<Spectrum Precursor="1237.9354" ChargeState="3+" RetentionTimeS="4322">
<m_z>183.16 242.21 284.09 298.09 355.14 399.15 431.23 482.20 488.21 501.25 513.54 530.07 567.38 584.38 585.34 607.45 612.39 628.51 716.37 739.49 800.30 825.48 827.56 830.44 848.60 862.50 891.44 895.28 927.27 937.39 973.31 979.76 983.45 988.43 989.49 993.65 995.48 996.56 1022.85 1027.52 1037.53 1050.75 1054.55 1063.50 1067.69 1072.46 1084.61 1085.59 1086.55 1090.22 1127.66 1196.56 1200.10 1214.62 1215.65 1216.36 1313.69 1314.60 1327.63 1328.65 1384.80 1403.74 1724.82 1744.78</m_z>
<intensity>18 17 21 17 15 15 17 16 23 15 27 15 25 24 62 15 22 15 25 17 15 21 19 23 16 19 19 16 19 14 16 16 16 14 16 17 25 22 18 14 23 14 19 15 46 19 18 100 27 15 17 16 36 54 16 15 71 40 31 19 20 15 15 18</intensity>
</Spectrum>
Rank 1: K[+8.0142]IGYNPDTVAFVPISGWNGDNMLEPSANMPWFK[+8.0142] [99%]
Theoretical neutral mass: 3710.7873 Da
Bond coverage: 13 of 32
Order not shown by the fragments: K1-N5, P6-A10, F11-V12, P13-G16, W17-N18, G19-N21, L23-E24, S26-A27, W31-K33
Identified fragments: 488.21 [y(3)], 567.38 [y(4)-H2O or b(5)-NH3], 584.38 [b(5)], 585.34 [y(4)], 716.37 [y(5)], 825.48 [b(16)-H2O++], 830.44 [y(6)], 988.43 [y(8)], 1022.85 [y(17)++], 1067.69 [b(10)], 1085.59 [y(9)], 1086.55 [y(9) M+1], 1127.66 [b(21)++], 1196.56 [y(10)-H2O or b(11)-H2O], 1200.10 [y(21)++], 1214.62 [y(10) or b(11)], 1313.69 [b(12)], 1314.60 [b(12) M+1], 1327.63 [y(11)], 1328.65 [y(11) M+1], 1744.78 [y(15)]

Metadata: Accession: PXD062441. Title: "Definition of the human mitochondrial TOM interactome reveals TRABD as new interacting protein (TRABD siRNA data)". Sample: Homo sapiens. Experimental condition: strain: HEK293 Flp-In T-REx; material: whole cell lysate; medium: SILAC DMEM high glucose with 10% dialyzed FBS; time: 72 h after siRNA transfection; silac mix: TRABD siRNA versus non-targeting siRNA. Digestion enzyme: trypsin. The instrument in this experiment was Orbitrap Ascend; ions were fragmented by HCD. Fragments were measured at unit resolution, so match them within 0.5 m/z.